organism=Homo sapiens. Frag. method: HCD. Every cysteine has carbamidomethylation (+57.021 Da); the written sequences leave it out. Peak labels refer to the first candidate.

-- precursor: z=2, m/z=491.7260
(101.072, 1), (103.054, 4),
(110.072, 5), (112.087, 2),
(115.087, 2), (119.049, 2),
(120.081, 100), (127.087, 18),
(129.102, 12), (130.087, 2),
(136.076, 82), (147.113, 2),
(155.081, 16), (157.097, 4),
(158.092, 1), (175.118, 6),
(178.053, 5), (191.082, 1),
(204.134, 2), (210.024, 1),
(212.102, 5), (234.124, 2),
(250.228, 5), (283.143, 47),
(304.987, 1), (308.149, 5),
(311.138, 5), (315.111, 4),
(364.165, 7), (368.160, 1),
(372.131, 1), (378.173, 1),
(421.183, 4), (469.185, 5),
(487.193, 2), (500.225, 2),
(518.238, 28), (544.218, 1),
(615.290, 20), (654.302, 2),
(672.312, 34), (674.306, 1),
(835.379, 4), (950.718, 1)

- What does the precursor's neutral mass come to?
  Using (m/z − 1.00728) × 2, the mass is 981.437 Da.

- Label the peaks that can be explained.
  {"y1+ +K": 147.113, "y2+ +G": 204.134, "y3+ +C": 364.165, "y4+ +G": 421.183, "y5+ +P": 518.238, "y6+ +P": 615.290, "y6++": 308.149, "y7+ +G": 672.312, "y8+ +Y": 835.379, "b2+ +FY": 311.138, "b3+ +G": 368.160, "y1-H2O+": 129.102, "y1-NH3+": 130.087, "a2+": 283.143, "internal GP-CO": 127.087, "internal GP": 155.081, "internal PGC": 315.111, "internal PGCG": 372.131, "internal PPGCG": 469.185, "immonium F": 120.081, "immonium Y": 136.076}

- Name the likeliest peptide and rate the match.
    FYGPPGCGK (very high, 99%)

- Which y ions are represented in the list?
  y1, y2, y3, y4, y5, y6, y7 and y8.

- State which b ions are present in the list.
  b2 and b3.

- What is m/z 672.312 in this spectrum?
  The ion y7+ accounts for m/z 672.312: the last 7 residues (GPPGCGK), charge 1+.